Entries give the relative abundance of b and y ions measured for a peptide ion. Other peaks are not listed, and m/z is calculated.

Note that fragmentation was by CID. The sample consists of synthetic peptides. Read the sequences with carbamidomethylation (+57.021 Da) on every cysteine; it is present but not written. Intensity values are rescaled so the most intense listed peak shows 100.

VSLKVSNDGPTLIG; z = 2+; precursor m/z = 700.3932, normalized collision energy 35
300.192 1 b3
302.207 2 y3
364.719 1 b7++
403.255 2 y4
422.232 1 b8++
428.287 18 b4
499.269 1 b10++
500.308 4 y5
527.355 17 b5
549.793 10 b11++
557.329 10 y6
606.335 80 b12++
607.343 58 y12++
614.387 16 b6
650.859 2 y13++
662.877 100 b13++
672.356 13 y7
728.430 10 b7
786.399 8 y8
843.457 17 b8
873.431 9 y9
900.479 6 b9
972.500 16 y10
997.531 5 b10
1098.579 12 b11
1100.595 4 y11
1211.663 23 b12
1213.679 3 y12
1300.711 1 y13

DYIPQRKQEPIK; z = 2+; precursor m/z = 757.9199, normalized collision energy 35
260.197 2 y2
279.098 17 b2
357.250 36 y3
387.201 9 b6++
392.182 7 b3
451.248 1 b7++
486.292 9 y4
489.234 26 b4
513.806 11 y8++
515.277 11 b8++
562.333 40 y9++
579.799 4 b9++
614.351 44 y5
617.293 2 b5
618.875 8 y10++
628.325 23 b10++
684.867 21 b11++
700.406 100 y11++
742.446 10 y6
898.547 3 y7
901.489 9 b7
1026.605 3 y8
1029.548 11 b8
1123.658 30 y9
1158.590 24 b9
1255.643 1 b10
1368.727 5 b11

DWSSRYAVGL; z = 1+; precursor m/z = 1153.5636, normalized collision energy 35
359.229 1 y4
389.146 1 b3
476.178 1 b4
522.292 1 y5
632.279 3 b5
678.393 1 y6
765.425 1 y7
795.342 1 b6
852.457 2 y8
866.379 1 b7
965.448 2 b8
1022.469 7 b9
1038.537 100 y9

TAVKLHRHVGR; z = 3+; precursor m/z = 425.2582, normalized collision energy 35
166.108 1 y3++
173.092 15 b2
175.119 2 y1
232.140 2 y2
234.638 2 y4++
257.173 1 b5++
272.160 3 b3
312.688 8 y5++
325.703 1 b6++
331.209 3 y3
381.218 33 y6++
400.255 1 b4
403.753 7 b7++
437.760 52 y7++
468.268 9 y4
472.283 2 b8++
513.340 4 b5
521.817 4 b9++
550.328 3 b10++
551.341 100 y9++
586.860 11 y10++
624.369 1 y5
650.398 1 b6
761.428 1 y6
806.500 1 b7
874.512 1 y7
943.558 1 b8

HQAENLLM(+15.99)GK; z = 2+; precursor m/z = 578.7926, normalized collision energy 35
204.134 6 y2
266.125 28 b2
289.173 1 y5++
337.162 3 b3
346.194 1 y6++
347.169 1 b6++
351.170 14 y3
403.711 1 b7++
446.234 1 y8++
464.254 13 y4
466.204 8 b4
477.229 1 b8++
505.740 1 b9++
510.263 14 y9++
691.381 11 y6
693.331 9 b6
806.416 16 b7
820.423 13 y7
891.460 100 y8
953.451 14 b8
1010.472 5 b9
1019.519 28 y9

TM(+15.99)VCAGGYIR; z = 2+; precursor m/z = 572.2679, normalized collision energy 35
175.119 2 y1
249.090 31 b2
283.158 1 y5++
288.203 5 y2
318.677 1 y6++
348.159 18 b3
398.692 1 y7++
448.226 4 y8++
451.266 4 y3
508.189 18 b4
508.288 18 y4
521.744 6 y9++
565.309 37 y5
579.227 2 b5
636.248 35 b6
636.346 35 y6
693.269 1 b7
796.377 73 y7
856.333 4 b8
895.445 100 y8
969.417 7 b9
1042.481 1 y9

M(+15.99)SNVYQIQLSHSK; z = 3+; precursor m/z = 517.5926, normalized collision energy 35
147.113 1 y1
186.106 2 y3++
229.622 3 y4++
234.145 9 y2
235.075 10 b2
286.164 6 y5++
349.118 4 b3
350.193 13 y6++
371.204 8 y3
406.735 15 y7++
448.186 20 b4
458.236 29 y4
470.764 27 y8++
552.296 100 y9++
571.320 41 y5
601.830 38 y10++
611.249 18 b5
658.852 82 y11++
659.316 82 b11++
699.378 45 y6
702.367 50 y12++
702.832 50 b12++
739.308 23 b6
812.462 17 y7
852.392 3 b7
940.521 2 y8
980.451 2 b8
1093.535 1 b9
1103.584 1 y9
1180.567 1 b10

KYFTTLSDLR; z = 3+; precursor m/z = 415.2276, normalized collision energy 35
144.605 1 y2++
175.119 7 y1
202.119 1 y3++
220.121 1 b3++
245.635 15 y4++
270.644 1 b4++
288.203 14 y2
292.166 3 b2
302.177 24 y5++
321.168 3 b5++
352.701 3 y6++
377.710 30 b6++
403.224 100 y7++
403.230 100 y3
421.226 5 b7++
439.234 2 b3
478.740 4 b8++
490.262 85 y4
535.282 5 b9++
540.282 5 b4
558.290 9 y9++
603.346 11 y5
641.329 29 b5
704.394 1 y6
754.413 8 b6
841.445 1 b7
952.510 1 y8
956.472 1 b8

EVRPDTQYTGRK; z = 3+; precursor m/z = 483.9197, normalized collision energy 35
147.113 1 y1
152.111 1 y2++
180.621 1 y3++
193.113 1 b3++
229.118 2 b2
231.145 8 y4++
299.153 1 b5++
303.214 1 y2
312.677 22 y5++
349.677 5 b6++
360.235 26 y3
376.706 5 y6++
385.219 3 b3
413.706 6 b7++
427.230 100 y7++
461.283 69 y4
495.238 8 b8++
533.270 10 y9++
545.762 6 b9++
597.299 39 b5
611.320 17 y10++
624.346 89 y5
652.323 16 b11++
698.347 16 b6
752.405 3 y6
826.405 23 b7
853.453 1 y7
968.480 1 y8
989.469 3 b8
1065.532 1 y9
1090.516 1 b9
1147.538 1 b10

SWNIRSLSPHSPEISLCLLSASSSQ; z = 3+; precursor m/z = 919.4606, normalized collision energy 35
274.119 2 b2
321.140 7 y3
329.177 5 b5++
408.173 25 y4
429.235 4 b7++
479.210 22 y5
501.246 1 b4
521.277 1 b9++
566.242 80 y6
589.807 6 b10++
633.323 16 b11++
657.347 17 b5
679.326 44 y7
744.379 11 b6
746.371 38 b13++
792.410 30 y8
802.913 70 b14++
846.429 35 b15++
857.463 46 b7
858.417 28 y16++
902.971 100 b16++
944.495 29 b8
950.459 44 y18++
952.440 39 y9
1007.002 6 y19++
1041.548 10 b9
1050.518 9 y20++
1065.525 15 y10
1128.568 12 y21++
1152.557 42 y11
1178.607 7 b10
1185.110 10 y22++
1265.639 19 b11
1265.641 19 y12
1335.171 6 y24++
1362.691 3 b12
1394.683 4 y13
1491.734 8 b13
1491.736 8 y14
1578.768 2 y15
1604.818 1 b14
1812.880 1 y17
1899.912 1 y18

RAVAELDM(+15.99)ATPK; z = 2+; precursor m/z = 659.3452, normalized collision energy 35
228.146 4 b2
244.166 15 y2
327.214 8 b3
345.213 9 y3
378.206 2 b7++
396.202 6 y7++
398.251 3 b4
416.250 11 y4
451.724 2 b8++
487.242 15 b9++
496.242 11 y9++
527.294 12 b5
563.286 3 y5
581.295 2 y11++
586.292 8 b11++
640.378 100 b6
755.405 9 b7
791.397 1 y7
902.440 31 b8
973.477 2 b9
991.477 3 y9
1074.525 21 b10
1090.545 1 y10
1161.582 2 y11
1171.578 10 b11

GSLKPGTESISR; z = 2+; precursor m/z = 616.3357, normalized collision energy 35
175.119 1 y1
258.145 1 b3
262.151 1 y2
321.184 1 b7++
346.682 1 y6++
375.193 1 y7++
375.235 1 y3
385.706 1 b8++
386.240 1 b4
423.719 1 y8++
462.267 3 y4
483.293 1 b5
485.764 1 b10++
487.767 9 y9++
529.280 1 b11++
540.314 1 b6
544.309 2 y10++
587.825 1 y11++
591.310 1 y5
641.362 1 b7
692.357 1 y6
749.379 3 y7
770.404 1 b8
846.432 100 y8
857.436 1 b9
970.520 1 b10
974.527 2 y9
1057.552 1 b11
1087.611 1 y10
1174.643 1 y11